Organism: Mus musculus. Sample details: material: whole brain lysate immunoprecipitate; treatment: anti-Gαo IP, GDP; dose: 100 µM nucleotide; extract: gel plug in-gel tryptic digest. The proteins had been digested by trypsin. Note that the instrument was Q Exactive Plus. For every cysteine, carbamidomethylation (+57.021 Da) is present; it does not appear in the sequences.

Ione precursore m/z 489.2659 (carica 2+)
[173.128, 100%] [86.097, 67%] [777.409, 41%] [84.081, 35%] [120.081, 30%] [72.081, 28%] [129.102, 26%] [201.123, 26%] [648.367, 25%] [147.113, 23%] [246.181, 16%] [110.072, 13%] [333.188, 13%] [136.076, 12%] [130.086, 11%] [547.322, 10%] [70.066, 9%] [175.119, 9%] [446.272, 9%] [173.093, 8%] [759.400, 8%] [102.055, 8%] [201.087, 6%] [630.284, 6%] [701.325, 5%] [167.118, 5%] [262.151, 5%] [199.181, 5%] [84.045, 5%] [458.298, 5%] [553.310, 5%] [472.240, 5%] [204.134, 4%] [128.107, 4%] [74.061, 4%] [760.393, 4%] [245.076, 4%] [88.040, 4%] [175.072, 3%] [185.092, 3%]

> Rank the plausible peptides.
SIETTLGTR 99%

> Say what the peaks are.
| m/z | ion |
|---|---|
| 175.119 | y1 |
| 333.188 | y3 |
| 446.272 | y4 |
| 547.322 | y5 |
| 648.367 | y6 |
| 777.409 | y7 |
| 201.123 | b2 |
| 759.400 | y7-H2O |
| 173.128 | a2 |
| 74.061 | imm T |
| 84.045 | imm E-H2O |
| 86.097 | imm L/I |
| 102.055 | imm E |

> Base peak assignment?
m/z 173.128 is identified as a2, representing the first 2 residues (SI), charge 1+, minus CO.